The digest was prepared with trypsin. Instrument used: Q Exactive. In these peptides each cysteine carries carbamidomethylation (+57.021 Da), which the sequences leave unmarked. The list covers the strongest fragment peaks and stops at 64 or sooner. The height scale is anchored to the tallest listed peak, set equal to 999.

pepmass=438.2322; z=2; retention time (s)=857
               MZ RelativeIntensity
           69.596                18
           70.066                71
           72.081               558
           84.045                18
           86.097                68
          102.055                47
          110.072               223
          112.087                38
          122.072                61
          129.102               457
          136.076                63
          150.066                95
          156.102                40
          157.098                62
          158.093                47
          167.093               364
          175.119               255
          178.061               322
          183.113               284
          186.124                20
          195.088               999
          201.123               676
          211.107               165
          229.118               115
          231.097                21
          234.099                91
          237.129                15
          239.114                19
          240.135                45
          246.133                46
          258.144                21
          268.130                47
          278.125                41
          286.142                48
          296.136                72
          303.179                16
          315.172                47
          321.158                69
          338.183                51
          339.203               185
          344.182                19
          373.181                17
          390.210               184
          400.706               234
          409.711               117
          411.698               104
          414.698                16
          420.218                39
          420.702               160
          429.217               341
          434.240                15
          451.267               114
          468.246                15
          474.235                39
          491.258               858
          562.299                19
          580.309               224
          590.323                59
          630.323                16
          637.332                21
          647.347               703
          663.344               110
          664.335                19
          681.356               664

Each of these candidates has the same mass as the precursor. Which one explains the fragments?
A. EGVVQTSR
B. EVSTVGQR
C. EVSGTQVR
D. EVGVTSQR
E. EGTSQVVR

The answer is D. The b and y ion matches total 5 for A, 4 for B, 3 for C, 9 for D and 1 for E.

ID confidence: very strong, 99%
Ions assigned: 72.081 [imm. V]; 84.045 [imm. E-H2O]; 102.055 [a1]; 112.087 [imm. R-NH3]; 158.093 [y1-NH3]; 175.119 [y1]; 201.123 [a2]; 211.107 [b2-H2O]; 229.118 [b2]; 237.129 [y4-H2O(2+)]; 246.133 [y4(2+)]; 258.144 [a3]; 268.130 [b3-H2O]; 286.142 [b3]; 303.179 [y2]; 315.172 [y6-H2O(2+)]; 373.181 [y3-NH3]; 390.210 [y3]; 468.246 [b5-H2O]; 474.235 [y4-NH3]; 491.258 [y4]; 590.323 [y5]; 630.323 [y6-NH3]; 647.347 [y6]